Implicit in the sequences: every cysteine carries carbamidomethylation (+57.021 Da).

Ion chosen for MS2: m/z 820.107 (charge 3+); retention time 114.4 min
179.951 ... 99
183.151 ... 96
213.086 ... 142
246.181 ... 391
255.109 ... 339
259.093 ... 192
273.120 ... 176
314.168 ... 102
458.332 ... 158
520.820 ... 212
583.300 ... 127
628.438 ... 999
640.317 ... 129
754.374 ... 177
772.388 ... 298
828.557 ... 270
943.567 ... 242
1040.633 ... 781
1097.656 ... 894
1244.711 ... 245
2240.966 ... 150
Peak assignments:
ion	m/z
y2	246.181
y4	458.332
y6	628.438
y8	828.557
y9	943.567
y10	1040.633
y10 2+	520.820
y11	1097.656
y12	1244.711
b3	273.120
b8	772.388
b3-H2O	255.109
b8-H2O	754.374
int(PD)	213.086
int(EE)	259.093
int(LEA)	314.168
Match: NGTVSLEALEEAFGPDSLGILVVK (prob. 90%)
Bonds covered: 10 of 23
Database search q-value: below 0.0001
Organism: Sordaria macrospora
Neutral mass: 2457.299 Da
Stretches of unproven order: N1-T3, V4-A8, L9-A12, S17-L18, G19-I20, L21-V22, V23-K24

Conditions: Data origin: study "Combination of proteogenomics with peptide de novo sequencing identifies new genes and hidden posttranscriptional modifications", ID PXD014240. The sample was sourced from Sordaria macrospora. Digestion enzyme: trypsin.